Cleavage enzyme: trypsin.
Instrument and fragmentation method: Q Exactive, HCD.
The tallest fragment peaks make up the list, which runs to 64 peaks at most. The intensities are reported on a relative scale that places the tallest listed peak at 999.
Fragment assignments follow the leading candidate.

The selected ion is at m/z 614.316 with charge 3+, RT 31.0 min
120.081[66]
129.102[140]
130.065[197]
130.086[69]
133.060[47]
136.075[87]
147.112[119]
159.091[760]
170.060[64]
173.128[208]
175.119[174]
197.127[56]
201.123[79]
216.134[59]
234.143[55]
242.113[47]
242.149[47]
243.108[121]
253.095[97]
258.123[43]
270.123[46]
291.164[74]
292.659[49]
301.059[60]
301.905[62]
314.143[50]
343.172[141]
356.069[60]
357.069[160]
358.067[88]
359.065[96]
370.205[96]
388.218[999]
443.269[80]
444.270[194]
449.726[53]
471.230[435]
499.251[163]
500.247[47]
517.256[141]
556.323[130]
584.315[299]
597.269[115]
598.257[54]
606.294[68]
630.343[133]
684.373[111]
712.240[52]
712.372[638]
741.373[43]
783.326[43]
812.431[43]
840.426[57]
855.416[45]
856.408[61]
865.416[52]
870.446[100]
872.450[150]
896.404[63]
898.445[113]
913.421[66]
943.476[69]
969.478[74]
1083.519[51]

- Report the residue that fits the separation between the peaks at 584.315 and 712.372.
  That is a gap of 128.057, so it matches glutamine (Q) (residue mass 128.059).

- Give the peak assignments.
  147.11 = y1 +K; 234.14 = y2 +S; 291.16 = y3 +G; 388.22 = y4 +P; 517.26 = y5 +E; 630.34 = y6 +I; 872.45 = y8 +NQ; 943.48 = y9 +A; 343.17 = b3 +RAD; 471.23 = b4 +Q; 584.32 = b5 +I; 292.66 = b5(2+); 712.37 = b6 +Q; 898.45 = b7 +W; 449.73 = b7(2+); 969.48 = b8 +A; 1083.52 = b9 +N; 606.29 = b10(2+) +Q; 129.10 = y1-H2O; 130.09 = y1-NH3; 216.13 = y2-H2O; 370.21 = y4-H2O; 499.25 = y5-H2O; 741.37 = y7-NH3; 855.42 = y8-NH3; 684.37 = a6; 870.45 = a7; 242.11 = internal PGS; 242.15 = internal QI; 243.11 = internal NQ; 258.12 = internal WA; 314.14 = internal ANQ; 159.09 = immonium W

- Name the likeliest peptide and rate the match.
  RADQIQWANQIEPGSK
Estimated probability: 0.99